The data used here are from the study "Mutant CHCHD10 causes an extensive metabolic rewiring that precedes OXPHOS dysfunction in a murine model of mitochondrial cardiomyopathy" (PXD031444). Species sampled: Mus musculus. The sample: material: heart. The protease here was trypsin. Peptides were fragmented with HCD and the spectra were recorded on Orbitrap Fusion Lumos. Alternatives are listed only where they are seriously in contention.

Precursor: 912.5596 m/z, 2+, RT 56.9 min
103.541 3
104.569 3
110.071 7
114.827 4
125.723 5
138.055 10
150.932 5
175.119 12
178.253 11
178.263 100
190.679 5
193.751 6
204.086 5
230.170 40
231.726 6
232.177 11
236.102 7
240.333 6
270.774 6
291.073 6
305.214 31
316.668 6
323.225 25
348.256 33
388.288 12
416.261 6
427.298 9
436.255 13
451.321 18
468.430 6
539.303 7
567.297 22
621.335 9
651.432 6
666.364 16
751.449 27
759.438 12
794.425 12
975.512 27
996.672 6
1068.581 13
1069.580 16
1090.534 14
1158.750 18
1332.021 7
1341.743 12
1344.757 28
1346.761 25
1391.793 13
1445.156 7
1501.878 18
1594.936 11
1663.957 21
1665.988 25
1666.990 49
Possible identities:
- (tmtpro)-MMVAGFK(tmtpro)K(tmtpro) (prob. 90%)
Mods: a TMTpro tag on the N-terminus, a TMTpro tag on K7 and a TMTpro tag on K8
Molecular formula: C65[13C]21H145N13[15N]6O18S2
Calculated monoisotopic mass: 1823.0983 Da
Bonds covered: 5 of 7
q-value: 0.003
Source protein: Heterogeneous nuclear ribonucleoprotein U (Hnrnpu, Q8VEK3)
Location: 513-520
Taxon: Mus musculus
Measured neutral mass: 1823.105 Da
Residues whose order the peaks leave open: A4-G5, F6-K7
Annotation:
tag ion 305.214
b1 436.255
y1 451.321
a2 539.303
b2 567.297
b3 666.364
b5 794.425
y5 1158.750
Likely also present: (tmtpro)-GMQIDTDTLEIQR (2+), giving y1 175.119, y3 416.261, b3 621.335, y6 759.438, y8 975.512, y9 1090.534